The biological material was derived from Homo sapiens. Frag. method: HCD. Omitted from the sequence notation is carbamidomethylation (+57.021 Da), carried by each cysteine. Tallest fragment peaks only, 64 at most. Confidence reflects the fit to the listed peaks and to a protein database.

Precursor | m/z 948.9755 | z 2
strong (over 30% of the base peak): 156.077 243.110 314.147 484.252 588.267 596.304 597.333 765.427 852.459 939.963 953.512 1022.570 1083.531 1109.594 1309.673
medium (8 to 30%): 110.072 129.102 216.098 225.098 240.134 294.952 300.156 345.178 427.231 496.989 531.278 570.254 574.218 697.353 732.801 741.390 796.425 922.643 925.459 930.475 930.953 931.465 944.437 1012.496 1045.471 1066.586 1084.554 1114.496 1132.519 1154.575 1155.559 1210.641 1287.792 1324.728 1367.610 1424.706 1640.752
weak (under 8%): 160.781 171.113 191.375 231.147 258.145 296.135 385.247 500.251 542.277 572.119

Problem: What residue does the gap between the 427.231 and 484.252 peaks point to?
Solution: The gap equals 57.021 and corresponds to glycine (G), which has a residue mass of 57.021.

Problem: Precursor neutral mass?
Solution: 1895.936 Da, the result of (m/z minus 1.00728) times 2.

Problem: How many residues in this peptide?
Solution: 19 residues.

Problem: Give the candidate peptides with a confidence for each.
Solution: EKSQDGGELTSPALGLASH, probability 0.99

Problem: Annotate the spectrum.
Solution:
imm. H: 110.072
y1: 156.077
internal LG: 171.113
internal SQ: 216.098
y2-H2O: 225.098
b2-H2O: 240.134
y2: 243.110
b2: 258.145
y3-H2O: 296.135
internal GEL: 300.156
y3: 314.147
b3: 345.178
y4: 427.231
y5: 484.252
b5-H2O: 570.254
b5: 588.267
y6: 597.333
y8: 765.427
y9: 852.459
parent-H2O++: 939.963
b9: 944.437
y10: 953.512
b10: 1045.471
y11: 1066.586
b11-H2O: 1114.496
b11: 1132.519
y14: 1309.673
y15: 1424.706